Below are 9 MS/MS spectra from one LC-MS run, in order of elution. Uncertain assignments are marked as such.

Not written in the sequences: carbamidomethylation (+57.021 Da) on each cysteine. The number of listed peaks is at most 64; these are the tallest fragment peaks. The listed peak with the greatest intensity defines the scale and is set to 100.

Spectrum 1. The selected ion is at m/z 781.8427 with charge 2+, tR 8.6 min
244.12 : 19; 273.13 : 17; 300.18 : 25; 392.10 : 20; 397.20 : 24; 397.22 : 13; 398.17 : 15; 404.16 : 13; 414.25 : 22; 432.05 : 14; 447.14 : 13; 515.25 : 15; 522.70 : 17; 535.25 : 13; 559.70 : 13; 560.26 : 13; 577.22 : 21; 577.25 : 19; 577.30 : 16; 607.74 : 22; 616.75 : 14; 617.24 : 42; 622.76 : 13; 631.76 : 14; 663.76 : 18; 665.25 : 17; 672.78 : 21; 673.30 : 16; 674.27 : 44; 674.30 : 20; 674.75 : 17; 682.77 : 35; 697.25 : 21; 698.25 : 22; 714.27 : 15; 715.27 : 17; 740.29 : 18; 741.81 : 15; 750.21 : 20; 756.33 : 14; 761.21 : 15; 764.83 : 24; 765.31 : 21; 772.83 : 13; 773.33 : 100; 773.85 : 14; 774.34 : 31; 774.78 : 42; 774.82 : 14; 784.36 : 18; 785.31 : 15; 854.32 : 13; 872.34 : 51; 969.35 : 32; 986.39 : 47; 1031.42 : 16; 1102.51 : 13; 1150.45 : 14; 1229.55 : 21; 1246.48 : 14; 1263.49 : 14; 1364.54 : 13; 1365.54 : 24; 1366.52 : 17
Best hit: VVTNYNSAHDQNSN
Posterior probability: 0.99
Matched intensity: 34%
Protein match: Protein-glutamine gamma-glutamyltransferase 2 (TGM2, P21980)
Residues: 297-310
Organism: Homo sapiens
Order taken from the database: N4-Y5, D10-Q11, N12-N14
Peak annotations: b4-17 (397.20), y5 (577.22), b5 (577.30), b6-17 (674.30), y12^2 (682.77), y6-17 (697.25), y6 (714.27), parent-18^2 (772.83), parent-17^2 (773.33), y7 (785.31), y8 (872.34), y9-17 (969.35), y9 (986.39), b11 (1229.55), y11 (1263.49), y12 (1364.54)

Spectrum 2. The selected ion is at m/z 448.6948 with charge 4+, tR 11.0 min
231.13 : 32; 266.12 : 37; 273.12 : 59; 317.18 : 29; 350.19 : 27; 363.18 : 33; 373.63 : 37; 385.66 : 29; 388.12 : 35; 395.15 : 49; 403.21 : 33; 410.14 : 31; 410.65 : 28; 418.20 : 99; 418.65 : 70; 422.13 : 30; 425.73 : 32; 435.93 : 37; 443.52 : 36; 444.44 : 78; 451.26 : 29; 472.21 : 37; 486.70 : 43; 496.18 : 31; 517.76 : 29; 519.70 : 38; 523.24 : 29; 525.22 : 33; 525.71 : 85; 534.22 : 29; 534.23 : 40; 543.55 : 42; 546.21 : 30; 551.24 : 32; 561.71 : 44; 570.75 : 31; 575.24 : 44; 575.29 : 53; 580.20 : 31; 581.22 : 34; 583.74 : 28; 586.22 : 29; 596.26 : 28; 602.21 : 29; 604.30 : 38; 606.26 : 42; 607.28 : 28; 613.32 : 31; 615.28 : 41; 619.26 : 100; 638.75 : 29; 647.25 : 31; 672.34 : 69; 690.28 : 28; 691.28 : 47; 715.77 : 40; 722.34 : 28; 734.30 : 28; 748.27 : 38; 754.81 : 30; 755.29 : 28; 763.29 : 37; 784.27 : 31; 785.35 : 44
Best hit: none found

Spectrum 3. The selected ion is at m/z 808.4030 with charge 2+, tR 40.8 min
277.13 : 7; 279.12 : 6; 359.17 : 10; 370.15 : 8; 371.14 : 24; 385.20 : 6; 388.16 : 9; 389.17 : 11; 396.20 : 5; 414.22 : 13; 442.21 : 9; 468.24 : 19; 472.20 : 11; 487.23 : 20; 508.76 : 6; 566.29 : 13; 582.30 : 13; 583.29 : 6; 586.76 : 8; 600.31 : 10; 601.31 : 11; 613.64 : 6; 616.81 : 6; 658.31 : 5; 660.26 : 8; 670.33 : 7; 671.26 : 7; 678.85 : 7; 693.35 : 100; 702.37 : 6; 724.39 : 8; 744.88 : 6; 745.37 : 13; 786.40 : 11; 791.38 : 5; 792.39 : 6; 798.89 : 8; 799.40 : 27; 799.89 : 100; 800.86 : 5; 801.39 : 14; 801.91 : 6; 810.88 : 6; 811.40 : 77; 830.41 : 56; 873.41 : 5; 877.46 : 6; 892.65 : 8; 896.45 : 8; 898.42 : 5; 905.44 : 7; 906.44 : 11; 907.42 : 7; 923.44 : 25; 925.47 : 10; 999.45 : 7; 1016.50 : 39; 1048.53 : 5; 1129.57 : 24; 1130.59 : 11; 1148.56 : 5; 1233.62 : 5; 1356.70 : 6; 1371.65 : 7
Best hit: QMQVLWHPQYGTK
Posterior probability: 0.99
Matched intensity: 57%
Protein match: Latexin (LXN, Q9BS40)
Residues: 196-208
Organism: Homo sapiens
Order taken from the database: Q1-M2, P8-Q9, Y10-K13
Peak annotations: b3-18 (370.15), b3-17 (371.14), b3 (388.16), y4 (468.24), b4 (487.23), b5-18 (582.30), b5-17 (583.29), b5 (600.31), y11-17^2 (670.33), y11^2 (678.85), y6 (693.35), b6 (786.40), parent-18^2 (799.40), parent-17^2 (799.89), y7 (830.41), b7-18 (905.44), b7 (923.44), y8-17 (999.45), y8 (1016.50), y9 (1129.57), b9 (1148.56), y11 (1356.70)

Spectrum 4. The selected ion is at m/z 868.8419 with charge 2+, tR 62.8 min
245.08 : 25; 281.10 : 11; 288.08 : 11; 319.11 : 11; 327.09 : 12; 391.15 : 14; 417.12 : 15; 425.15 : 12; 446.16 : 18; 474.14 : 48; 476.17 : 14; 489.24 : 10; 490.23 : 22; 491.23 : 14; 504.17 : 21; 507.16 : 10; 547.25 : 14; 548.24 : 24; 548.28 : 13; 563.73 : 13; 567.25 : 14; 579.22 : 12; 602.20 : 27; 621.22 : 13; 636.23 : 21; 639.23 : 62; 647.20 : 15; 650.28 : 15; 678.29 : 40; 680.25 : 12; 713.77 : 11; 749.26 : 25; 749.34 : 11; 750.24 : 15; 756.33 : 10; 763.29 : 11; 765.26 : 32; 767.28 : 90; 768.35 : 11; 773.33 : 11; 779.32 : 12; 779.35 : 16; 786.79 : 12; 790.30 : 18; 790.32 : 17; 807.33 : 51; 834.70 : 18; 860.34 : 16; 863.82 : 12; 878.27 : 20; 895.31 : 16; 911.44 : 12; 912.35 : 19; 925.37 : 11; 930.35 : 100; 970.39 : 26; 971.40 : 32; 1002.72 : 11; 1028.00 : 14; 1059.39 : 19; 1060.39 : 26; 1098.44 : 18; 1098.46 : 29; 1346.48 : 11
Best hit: VDFQGMEYQGGDDEF
Posterior probability: 0.90
Matched intensity: 47%
Protein match: Eukaryotic peptide chain release factor subunit 1 (ETF1, P62495)
Residues: 417-431
Organism: Homo sapiens
Order taken from the database: V1-Q4, G10-F15
Peak annotations: internal DE (245.08), internal GDDE (417.12), b4 (490.23), y4-18 (507.16), b5 (547.25), y6-18 (621.22), y6 (639.23), b6 (678.29), y7-18 (749.26), y7 (767.28), b7-17 (790.30), b7 (807.33), parent-17^2 (860.34), y8-18 (912.35), y8 (930.35), b8 (970.39), b8 isotope (971.40), y9 (1059.39), b9 (1098.46)

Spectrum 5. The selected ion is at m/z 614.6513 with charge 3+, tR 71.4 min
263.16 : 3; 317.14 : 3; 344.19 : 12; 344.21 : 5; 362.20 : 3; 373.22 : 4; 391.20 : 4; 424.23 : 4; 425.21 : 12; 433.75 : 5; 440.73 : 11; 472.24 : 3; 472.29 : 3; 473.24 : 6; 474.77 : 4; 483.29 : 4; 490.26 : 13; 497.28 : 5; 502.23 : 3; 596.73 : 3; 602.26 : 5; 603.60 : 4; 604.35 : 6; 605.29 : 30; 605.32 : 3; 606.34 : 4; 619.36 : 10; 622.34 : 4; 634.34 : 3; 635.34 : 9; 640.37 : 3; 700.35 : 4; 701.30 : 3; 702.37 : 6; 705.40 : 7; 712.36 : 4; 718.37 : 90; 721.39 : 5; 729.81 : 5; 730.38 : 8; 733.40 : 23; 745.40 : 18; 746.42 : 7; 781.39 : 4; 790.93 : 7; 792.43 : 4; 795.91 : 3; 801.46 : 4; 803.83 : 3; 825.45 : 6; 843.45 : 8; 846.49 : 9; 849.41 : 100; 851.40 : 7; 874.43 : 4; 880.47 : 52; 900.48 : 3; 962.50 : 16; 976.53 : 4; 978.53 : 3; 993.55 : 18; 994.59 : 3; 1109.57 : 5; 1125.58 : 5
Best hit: NNLNPAQKLMLEQLES
Posterior probability: 0.30
Next best: another sequence or form - 0.70
Peak annotations: b8^2 (440.73), b9^2 (497.28), y5 (605.29), y6-18 (700.35), y6 (718.37), y7 (849.41), b8 (880.47), y8 (962.50), b9-17 (976.53), b9 (993.55)

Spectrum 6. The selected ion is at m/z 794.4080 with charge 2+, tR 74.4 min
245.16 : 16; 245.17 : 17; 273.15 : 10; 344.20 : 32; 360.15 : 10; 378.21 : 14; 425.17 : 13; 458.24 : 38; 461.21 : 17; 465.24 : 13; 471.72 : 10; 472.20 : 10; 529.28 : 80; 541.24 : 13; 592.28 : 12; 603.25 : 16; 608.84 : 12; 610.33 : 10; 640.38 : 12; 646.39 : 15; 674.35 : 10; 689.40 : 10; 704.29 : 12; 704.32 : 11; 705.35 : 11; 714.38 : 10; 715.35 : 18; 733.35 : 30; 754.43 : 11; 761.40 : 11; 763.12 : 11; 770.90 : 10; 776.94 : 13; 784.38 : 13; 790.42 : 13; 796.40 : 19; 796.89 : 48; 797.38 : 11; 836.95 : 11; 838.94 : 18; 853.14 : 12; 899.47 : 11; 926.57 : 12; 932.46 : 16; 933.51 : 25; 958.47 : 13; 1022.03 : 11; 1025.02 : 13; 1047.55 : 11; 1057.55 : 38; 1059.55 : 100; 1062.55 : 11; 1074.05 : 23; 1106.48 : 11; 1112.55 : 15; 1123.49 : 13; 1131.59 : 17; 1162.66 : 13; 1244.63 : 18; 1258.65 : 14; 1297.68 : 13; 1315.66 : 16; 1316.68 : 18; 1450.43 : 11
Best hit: [Delta:H(2)C(2)]-VFANAPDSACVIGLK
Posterior probability: 0.40
Next best: another sequence or form - 0.60
Peak annotations: a2 (245.16), b3 (344.20), b4 (458.24), b5 (529.28), y6 (689.40), y10 (1059.55), y12 (1244.63), y13-18 (1297.68), y13 (1315.66)

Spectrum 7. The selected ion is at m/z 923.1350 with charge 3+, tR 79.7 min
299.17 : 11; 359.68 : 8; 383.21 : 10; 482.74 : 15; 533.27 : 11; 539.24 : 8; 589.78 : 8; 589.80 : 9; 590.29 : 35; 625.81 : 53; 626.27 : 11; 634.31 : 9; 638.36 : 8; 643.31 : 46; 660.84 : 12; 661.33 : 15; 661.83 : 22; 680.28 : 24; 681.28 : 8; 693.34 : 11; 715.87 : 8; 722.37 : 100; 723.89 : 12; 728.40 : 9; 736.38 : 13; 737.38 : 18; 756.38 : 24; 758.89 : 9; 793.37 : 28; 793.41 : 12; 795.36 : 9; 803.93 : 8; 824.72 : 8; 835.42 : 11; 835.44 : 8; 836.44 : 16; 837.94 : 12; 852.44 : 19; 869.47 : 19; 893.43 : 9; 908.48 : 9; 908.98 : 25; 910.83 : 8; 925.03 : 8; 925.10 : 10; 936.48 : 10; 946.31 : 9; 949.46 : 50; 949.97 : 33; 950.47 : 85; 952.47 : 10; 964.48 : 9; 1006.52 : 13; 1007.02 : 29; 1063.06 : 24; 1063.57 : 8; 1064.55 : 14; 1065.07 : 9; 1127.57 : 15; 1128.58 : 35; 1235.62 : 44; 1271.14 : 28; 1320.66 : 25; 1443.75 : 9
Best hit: NIASQEIIPWQMQVLWHPQYGTK
Posterior probability: 0.60
Next best: another sequence or form - 0.40
Peak annotations: b3 (299.17), b6-17 (626.27), b6 (643.31), b7 (756.38), b8-17 (852.44), b8 (869.47), y15^2 (949.97), y16^2 (1006.52), y16^2 isotope (1007.02), y17^2 (1063.06), y18^2 (1127.57)

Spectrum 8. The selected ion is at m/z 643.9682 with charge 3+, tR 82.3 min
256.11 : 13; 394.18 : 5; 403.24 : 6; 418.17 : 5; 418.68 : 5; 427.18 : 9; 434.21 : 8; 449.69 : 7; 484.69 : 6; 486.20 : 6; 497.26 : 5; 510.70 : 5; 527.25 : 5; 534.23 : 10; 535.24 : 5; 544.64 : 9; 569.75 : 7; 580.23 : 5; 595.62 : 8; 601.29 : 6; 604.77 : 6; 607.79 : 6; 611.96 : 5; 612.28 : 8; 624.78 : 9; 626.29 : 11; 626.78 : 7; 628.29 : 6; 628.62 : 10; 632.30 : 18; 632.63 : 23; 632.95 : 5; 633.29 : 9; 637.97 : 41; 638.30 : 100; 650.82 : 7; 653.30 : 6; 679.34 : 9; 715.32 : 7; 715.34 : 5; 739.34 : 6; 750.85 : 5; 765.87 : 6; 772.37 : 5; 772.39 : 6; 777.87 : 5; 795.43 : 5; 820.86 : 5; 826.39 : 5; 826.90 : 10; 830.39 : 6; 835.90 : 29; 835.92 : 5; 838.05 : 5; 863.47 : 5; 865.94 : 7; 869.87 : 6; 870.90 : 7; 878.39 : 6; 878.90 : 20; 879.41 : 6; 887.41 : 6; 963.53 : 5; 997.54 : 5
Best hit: unidentified

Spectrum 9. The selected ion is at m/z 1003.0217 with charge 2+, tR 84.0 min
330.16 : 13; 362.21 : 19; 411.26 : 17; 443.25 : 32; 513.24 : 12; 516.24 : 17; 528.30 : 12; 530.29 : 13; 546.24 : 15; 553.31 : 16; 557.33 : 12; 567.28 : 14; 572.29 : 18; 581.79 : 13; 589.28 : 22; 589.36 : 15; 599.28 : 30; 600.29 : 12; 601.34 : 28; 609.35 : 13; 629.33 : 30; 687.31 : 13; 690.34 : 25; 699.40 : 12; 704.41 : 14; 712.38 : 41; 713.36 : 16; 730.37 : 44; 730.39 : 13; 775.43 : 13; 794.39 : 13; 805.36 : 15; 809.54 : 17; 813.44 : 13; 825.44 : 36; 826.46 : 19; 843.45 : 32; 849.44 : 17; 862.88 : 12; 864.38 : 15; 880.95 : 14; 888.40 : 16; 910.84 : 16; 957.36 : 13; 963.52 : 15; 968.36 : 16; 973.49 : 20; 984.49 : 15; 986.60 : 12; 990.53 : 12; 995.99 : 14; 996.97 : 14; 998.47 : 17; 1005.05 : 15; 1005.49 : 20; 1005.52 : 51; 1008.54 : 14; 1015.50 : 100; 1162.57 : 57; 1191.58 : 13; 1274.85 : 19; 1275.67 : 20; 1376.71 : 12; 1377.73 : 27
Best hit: ILTDWTIFPLDTEDAVR
Posterior probability: 0.90
Matched intensity: 45%
Protein match: Beta-galactosidase (GLB1, P16278)
Residues: 505-521
Organism: Homo sapiens
Order taken from the database: I1-D4, P9-L10, T12-R17
Peak annotations: internal LTD (330.16), internal TIF (362.21), b4 (443.25), internal LTDW (516.24), y10^2 (581.79), a5 (601.34), b5 (629.33), y6 (690.34), b6-18 (712.38), b6 (730.37), y7 (805.36), b7-18 (825.44), b7 (843.45), y15-18^2 (880.95), b8 (990.53), y9-17 (998.47), y9 (1015.50), y10 (1162.57), y11 (1275.67), y12 (1376.71)

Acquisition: The biological source of the sample is Homo sapiens. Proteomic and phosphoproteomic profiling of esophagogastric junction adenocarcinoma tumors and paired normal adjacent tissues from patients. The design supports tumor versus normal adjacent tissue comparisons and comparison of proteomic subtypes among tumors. Sample details: material: esophagogastric junction tissue. Proteolytic enzyme: trypsin. Source instrument: autoflex.